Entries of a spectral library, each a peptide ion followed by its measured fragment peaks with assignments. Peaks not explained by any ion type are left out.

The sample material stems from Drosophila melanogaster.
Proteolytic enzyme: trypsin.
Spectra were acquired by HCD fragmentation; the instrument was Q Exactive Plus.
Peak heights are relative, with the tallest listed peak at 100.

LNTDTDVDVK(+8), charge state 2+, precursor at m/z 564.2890
<peaks>
86.097;100% "Imm-L/I"
137.117;10% "y1-H2O"
155.127;15% "y1"
200.140;7% "a2"
211.108;15% "b2-NH3"
216.098;5% "int. NT"
228.135;40% "b2"
254.196;31% "y2"
329.182;4% "b3"
369.223;8% "y3"
441.720;6% "y8-H2O++"
468.291;7% "y4"
498.740;18% "y9-H2O++"
555.282;9% "precursor-H2O++"
555.777;6% "precursor-NH3++"
583.317;5% "y5"
684.366;18% "y6"
799.393;15% "y7"
882.427;8% "y8-H2O"
900.441;44% "y8"
996.474;4% "y9-H2O"
997.459;7% "y9-NH3"
1014.484;14% "y9"
</peaks>
Probability: 0.99

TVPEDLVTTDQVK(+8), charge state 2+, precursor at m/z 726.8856
<peaks>
101.071;13% "Imm-Q"
137.117;8% "y1-H2O"
155.127;5% "y1"
173.129;37% "a2"
199.108;7% "int. PE-CO"
201.124;16% "b2"
227.103;16% "int. PE"
342.130;16% "int. PED"
455.214;12% "int. PEDL"
554.283;10% "int. PEDLV"
626.830;100% "y11++"
699.376;24% "y6"
798.445;15% "y7"
911.531;5% "y8"
1026.556;16% "y9"
1155.598;7% "y10"
1252.652;22% "y11"
</peaks>
Probability: 0.90

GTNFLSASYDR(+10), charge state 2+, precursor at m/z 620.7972
<peaks>
86.097;61% "Imm-L/I"
87.056;34% "Imm-N"
120.081;23% "Imm-F"
136.076;30% "Imm-Y"
141.066;11% "b2-H2O"
159.077;10% "b2"
185.128;23% "y1"
234.124;15% "int. NF-CO"
255.109;17% "b3-H2O"
262.119;10% "int. NF"
273.120;24% "b3"
392.193;17% "a4"
420.188;12% "b4"
550.250;17% "y4"
708.319;100% "y6"
821.403;56% "y7"
968.472;17% "y8"
</peaks>
Probability: 0.99

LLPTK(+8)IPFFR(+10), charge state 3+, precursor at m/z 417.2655
<peaks>
120.081;12% "Imm-F"
171.113;19% "int. PT-CO"
185.127;9% "y1"
199.108;18% "int. PT"
199.181;100% "a2"
227.176;26% "b2"
238.164;13% "int. TK(+8)"
288.662;12% "y4++"
332.196;8% "y2"
335.217;24% "int. PTK(+8)"
341.875;57% "y8+++"
351.249;5% "int. TK(+8)I"
413.259;8% "y6++"
448.301;26% "int. LPTK(+8)"
463.783;10% "y7++"
479.264;8% "y3"
512.310;53% "y8++"
576.318;99% "y4"
689.402;29% "y5"
825.510;28% "y6"
926.558;19% "y7"
</peaks>
Probability: 0.99